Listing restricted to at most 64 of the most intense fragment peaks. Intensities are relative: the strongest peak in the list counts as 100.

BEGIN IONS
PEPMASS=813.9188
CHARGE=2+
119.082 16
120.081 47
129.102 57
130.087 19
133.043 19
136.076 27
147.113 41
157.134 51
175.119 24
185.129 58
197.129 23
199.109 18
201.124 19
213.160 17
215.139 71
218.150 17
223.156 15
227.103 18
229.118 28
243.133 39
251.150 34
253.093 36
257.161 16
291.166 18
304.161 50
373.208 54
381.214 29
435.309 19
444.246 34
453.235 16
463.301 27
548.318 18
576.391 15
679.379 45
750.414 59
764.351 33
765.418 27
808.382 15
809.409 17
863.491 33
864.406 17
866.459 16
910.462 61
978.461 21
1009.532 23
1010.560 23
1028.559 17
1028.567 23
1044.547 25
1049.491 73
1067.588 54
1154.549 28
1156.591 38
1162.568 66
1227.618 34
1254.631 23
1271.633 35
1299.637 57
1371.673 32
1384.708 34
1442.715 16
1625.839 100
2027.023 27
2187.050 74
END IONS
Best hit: ALAGSC(+57.02)GFLAANLYAK [firm, 99%]
Mods: carbamidomethylation on C6
Elemental formula: C73H115N19O21S
Calculated mass: 1625.8236 Da
Explained intensity: 32%
Observed mass: 1625.823 Da
Ion assignments: immonium F 120.081, y1-H2O 129.102, y1-NH3 130.087, immonium C(cam) 133.043, immonium Y 136.076, y1 147.113, a2 157.134, b2 185.129, y2-NH3 201.124, y2 218.150, y3 381.214, y6 679.379, y7 750.414, y8 863.491, y9 1010.560, y10 1067.588, y11 1227.618, y13 1371.673, y14 1442.715

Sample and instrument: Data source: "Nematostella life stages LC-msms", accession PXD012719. This sample is of Nematostella vectensis origin. Protein cleavage by trypsin. Spectra were acquired on Q Exactive. Peaks come from MaxQuant's processed lists, in which most multiply charged fragments are given as 1+.